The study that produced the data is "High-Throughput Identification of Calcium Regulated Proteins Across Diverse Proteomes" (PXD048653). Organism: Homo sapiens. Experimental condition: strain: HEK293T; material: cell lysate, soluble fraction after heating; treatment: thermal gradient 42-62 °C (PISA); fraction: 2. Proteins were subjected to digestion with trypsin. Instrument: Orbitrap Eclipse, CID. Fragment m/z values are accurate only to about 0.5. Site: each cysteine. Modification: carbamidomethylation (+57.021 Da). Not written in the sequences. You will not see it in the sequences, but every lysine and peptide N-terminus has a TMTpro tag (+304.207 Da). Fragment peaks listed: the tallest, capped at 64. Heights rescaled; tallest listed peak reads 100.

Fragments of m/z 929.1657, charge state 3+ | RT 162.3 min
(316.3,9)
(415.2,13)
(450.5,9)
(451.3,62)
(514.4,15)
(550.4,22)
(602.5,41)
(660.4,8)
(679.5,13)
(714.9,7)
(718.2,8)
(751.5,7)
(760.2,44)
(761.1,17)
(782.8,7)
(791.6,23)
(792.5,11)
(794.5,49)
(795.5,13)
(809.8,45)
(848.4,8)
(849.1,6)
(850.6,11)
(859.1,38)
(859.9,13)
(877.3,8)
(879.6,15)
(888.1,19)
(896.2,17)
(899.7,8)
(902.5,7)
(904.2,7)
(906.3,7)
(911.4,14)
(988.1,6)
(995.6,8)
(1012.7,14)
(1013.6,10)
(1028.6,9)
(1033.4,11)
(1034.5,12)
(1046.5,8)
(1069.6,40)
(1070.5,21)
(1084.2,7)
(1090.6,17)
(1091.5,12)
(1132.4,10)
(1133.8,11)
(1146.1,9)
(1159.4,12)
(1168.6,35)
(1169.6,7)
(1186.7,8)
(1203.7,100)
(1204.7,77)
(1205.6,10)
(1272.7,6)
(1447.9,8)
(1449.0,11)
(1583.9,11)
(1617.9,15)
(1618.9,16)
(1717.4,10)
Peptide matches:
  VNAAMNGQLPFAVVGSMDEVK: 99%
PTMs: only the fixed ones
Calculated monoisotopic mass: 2784.4800 Da
Error: -1.7 ppm
Intensity explained: 70%
Backbone bonds with an ion: 13 of 20
Organism: Homo sapiens
Residues the ladder does not order: V1-A4, N6-Q8, P10-F11, S16-M17
Labelled peaks:
(316.3,9) [unassigned]
(415.2,13) [unassigned]
(450.5,9) [unassigned]
(451.3,62) [y1]
(514.4,15) [unassigned]
(550.4,22) [y2]
(602.5,41) [b9^2]
(660.4,8) [b4]
(679.5,13) [y3]
(714.9,7) [unassigned]
(718.2,8) [unassigned]
(751.5,7) [unassigned]
(760.2,44) [b12^2]
(761.1,17) [unassigned]
(782.8,7) [y12-H2O^2]
(791.6,23) [b5]
(792.5,11) [b5 isotope]
(794.5,49) [y4]
(795.5,13) [y4 isotope]
(809.8,45) [b13^2]
(848.4,8) [y13^2]
(849.1,6) [unassigned]
(850.6,11) [unassigned]
(859.1,38) [b14^2]
(859.9,13) [unassigned]
(877.3,8) [unassigned]
(879.6,15) [unassigned]
(888.1,19) [unassigned]
(896.2,17) [unassigned]
(899.7,8) [unassigned]
(902.5,7) [unassigned]
(904.2,7) [unassigned]
(906.3,7) [unassigned]
(911.4,14) [unassigned]
(988.1,6) [unassigned]
(995.6,8) [y6-NH3]
(1012.7,14) [y6]
(1013.6,10) [y6 isotope]
(1028.6,9) [unassigned]
(1033.4,11) [unassigned]
(1034.5,12) [unassigned]
(1046.5,8) [unassigned]
(1069.6,40) [y7]
(1070.5,21) [y7 isotope]
(1084.2,7) [unassigned]
(1090.6,17) [b8]
(1091.5,12) [b8 isotope]
(1132.4,10) [unassigned]
(1133.8,11) [unassigned]
(1146.1,9) [unassigned]
(1159.4,12) [b20-H2O^2]
(1168.6,35) [y8]
(1169.6,7) [y8 isotope]
(1186.7,8) [b9-NH3]
(1203.7,100) [b9]
(1204.7,77) [b9 isotope]
(1205.6,10) [unassigned]
(1272.7,6) [a10]
(1447.9,8) [b11]
(1449.0,11) [unassigned]
(1583.9,11) [unassigned]
(1617.9,15) [b13]
(1618.9,16) [b13 isotope]
(1717.4,10) [unassigned]